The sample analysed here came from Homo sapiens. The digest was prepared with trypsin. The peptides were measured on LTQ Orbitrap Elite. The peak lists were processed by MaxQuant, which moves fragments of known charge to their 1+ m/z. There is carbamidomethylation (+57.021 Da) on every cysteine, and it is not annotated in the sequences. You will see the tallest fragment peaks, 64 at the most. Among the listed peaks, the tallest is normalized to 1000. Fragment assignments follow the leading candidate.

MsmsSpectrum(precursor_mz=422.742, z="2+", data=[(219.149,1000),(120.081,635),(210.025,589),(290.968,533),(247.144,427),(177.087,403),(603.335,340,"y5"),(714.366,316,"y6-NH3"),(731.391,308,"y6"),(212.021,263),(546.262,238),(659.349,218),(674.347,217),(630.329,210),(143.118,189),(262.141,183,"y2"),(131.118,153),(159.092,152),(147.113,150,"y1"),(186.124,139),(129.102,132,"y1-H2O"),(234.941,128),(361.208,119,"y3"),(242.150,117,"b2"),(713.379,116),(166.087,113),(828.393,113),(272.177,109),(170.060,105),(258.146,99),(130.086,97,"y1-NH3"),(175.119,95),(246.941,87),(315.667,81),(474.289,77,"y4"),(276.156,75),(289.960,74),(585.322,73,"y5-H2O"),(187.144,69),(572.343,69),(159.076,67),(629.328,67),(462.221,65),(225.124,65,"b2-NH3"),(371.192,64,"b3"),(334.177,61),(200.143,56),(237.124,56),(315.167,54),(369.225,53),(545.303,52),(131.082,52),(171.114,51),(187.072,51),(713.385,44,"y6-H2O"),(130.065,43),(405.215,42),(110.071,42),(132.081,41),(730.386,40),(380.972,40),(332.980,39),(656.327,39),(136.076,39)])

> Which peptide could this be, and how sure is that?
IQEIVDK [0.99]

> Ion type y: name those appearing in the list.
y1, y2, y3, y4, y5 and y6.

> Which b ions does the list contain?
b2 and b3.